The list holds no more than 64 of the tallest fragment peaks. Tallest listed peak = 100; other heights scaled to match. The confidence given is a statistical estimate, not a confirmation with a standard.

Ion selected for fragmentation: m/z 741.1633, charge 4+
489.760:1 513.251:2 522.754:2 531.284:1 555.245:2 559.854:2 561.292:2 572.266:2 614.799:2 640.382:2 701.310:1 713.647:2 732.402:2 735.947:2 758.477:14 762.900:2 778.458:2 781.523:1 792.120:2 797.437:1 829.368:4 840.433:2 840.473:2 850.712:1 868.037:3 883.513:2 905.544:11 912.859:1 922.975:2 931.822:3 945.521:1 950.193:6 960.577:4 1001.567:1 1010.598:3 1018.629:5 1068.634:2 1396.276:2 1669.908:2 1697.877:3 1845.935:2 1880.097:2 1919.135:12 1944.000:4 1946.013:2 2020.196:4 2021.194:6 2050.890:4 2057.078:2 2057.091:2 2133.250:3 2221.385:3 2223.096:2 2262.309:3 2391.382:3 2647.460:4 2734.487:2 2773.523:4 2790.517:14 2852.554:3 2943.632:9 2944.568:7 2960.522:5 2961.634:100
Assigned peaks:
2961.634  parent+
758.477  y7+
1919.135  y17+
905.544  y8+
2021.194  y18+ iso1
950.193  y26+++
1018.629  y9+
829.368  b8+
2773.523  y25-H2O+
1944.000  b18+
2647.460  y23+
2020.196  y18+
2133.250  y19+
1697.877  b16+
1010.598  y18++
2734.487  y24+
572.266  b6+
640.382  y17+++
1396.276  y25++
840.473  y22+++
2057.091  b19+
840.433  b16-H2O++
555.245  b6-NH3+
922.975  b17++
701.310  b7+
Suggested sequence: LGGSQEEQITNAIDKLFVLFGAEILKK
How sure: 99%
Modifications: none | Chemical formula: C135H221N33O41 | Calculated monoisotopic mass: 2960.6223 Da | Precursor mass error: +0.6 ppm | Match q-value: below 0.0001

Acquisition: The material is from Bos taurus. Experimental condition: material: feces; setting: rewilded free-ranging herd, forest and coastal foraging; extract: microbial cell protein, in-gel tryptic digest. Protease for the digest: trypsin. Recorded on timsTOF Pro.